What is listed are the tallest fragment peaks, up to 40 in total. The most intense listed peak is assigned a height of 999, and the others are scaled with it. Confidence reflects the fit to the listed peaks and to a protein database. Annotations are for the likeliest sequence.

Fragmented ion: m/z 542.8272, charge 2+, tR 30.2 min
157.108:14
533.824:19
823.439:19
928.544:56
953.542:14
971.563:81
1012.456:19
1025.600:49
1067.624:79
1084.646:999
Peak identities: [(928.544, "y8"), (953.542, "b8"), (823.439, "b7-NH3"), (533.824, "parent-H2O^2+"), (1084.646, "parent")]
Best candidate: RPITERSLL
Est. probability: 0.90
Other candidates: none in contention
PTMs: none; Molecular formula: C47H85N15O14; Calculated monoisotopic mass: 1083.6400 Da; Precursor mass error: -0.2 ppm; Bonds covered: 2 of 8; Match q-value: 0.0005; Neutral mass: 1083.640 Da; Residues whose order the peaks leave open: P2-L8

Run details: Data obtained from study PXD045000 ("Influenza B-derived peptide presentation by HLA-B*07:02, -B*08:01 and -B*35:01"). The sample under study is from Homo sapiens. Recorded for this sample: strain: C1R.B*07:02; material: B-lymphoblastoid cells; genotype: transfected with HLA-B*07:02; treatment: uninfected; extract: HLA class I peptides immunopurified with W6/32 antibody; fraction: pool 7. A protease was not used on the sample before the peptides were measured. The mass spectrometer used for acquisition was Q Exactive.